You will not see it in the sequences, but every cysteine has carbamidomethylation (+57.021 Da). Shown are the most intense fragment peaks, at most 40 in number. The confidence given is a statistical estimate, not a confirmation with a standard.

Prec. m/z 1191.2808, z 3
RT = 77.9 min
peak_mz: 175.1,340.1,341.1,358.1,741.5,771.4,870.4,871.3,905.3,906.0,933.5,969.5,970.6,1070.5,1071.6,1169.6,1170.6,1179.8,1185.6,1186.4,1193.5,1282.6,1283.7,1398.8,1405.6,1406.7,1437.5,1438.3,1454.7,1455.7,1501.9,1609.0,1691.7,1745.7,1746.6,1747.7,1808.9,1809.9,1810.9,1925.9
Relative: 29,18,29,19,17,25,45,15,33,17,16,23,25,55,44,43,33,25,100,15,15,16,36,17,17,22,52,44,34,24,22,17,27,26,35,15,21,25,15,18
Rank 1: QQTPDKPSPNMFYIDPEKGDIVTVVSPALLDR selected as M+1
Probability correct: 80%
Alternative assignments: other (confidence 20%)
Neutral mass: 3570.821 Da (M+1 peak)
Identified fragments: 175.1 (y1); 340.1 (b3-H2O); 358.1 (b3); 771.4 (y7); 870.4 (y8); 871.3 (y8 M+1); 905.3 (y17²⁺); 969.5 (y9); 1070.5 (y10); 1071.6 (y10 M+1); 1169.6 (y11); 1170.6 (y11 M+1); 1282.6 (y12); 1437.5 (y26²⁺); 1454.7 (y14); 1455.7 (y14 M+1); 1745.7 (b15-NH3); 1808.9 (y17); 1809.9 (y17 M+1)

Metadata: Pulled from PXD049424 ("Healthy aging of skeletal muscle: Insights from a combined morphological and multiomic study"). The sample analysed here came from Homo sapiens. Sample conditions: material: skeletal muscle biopsy; clinical group: healthy (no neuromuscular disorder); extract: whole tissue protein lysate, tryptic digest. The digest was prepared with trypsin. Acquired on Orbitrap Fusion Lumos with HCD. Expect fragment mass errors of up to 0.5 m/z.